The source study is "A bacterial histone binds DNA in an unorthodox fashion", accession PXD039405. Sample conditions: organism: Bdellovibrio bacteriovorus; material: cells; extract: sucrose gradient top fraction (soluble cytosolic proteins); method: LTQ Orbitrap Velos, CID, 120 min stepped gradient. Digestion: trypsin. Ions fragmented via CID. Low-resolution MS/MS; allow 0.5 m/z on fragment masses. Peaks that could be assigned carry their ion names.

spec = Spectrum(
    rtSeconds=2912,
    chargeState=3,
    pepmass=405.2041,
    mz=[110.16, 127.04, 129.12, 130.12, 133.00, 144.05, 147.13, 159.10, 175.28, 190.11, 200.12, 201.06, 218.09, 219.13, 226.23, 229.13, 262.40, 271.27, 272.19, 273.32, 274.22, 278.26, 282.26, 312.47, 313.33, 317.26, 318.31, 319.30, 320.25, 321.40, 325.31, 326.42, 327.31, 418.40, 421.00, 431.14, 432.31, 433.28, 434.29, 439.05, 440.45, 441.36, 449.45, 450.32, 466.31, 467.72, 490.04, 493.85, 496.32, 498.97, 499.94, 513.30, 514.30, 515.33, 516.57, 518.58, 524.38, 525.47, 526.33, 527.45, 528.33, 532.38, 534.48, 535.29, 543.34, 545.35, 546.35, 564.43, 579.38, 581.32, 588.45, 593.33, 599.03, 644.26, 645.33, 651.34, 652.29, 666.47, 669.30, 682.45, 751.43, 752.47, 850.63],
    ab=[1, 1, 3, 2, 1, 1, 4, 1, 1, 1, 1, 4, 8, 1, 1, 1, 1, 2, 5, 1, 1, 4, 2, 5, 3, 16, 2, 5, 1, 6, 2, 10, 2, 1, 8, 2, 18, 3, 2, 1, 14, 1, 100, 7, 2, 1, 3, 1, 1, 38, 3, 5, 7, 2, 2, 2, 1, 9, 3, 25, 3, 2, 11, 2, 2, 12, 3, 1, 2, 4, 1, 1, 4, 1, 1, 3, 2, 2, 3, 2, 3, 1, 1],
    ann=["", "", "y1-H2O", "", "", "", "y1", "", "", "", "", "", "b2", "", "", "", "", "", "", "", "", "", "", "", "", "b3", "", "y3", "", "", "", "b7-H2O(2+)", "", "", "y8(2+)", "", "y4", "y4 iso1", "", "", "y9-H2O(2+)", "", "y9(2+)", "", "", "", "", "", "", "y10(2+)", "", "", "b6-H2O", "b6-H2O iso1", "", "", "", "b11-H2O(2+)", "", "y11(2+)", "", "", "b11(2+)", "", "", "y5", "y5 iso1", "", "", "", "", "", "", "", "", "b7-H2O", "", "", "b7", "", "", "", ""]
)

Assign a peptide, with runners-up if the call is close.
{"C[Carbamidomethyl]GVGGTHILGDK": "confident"}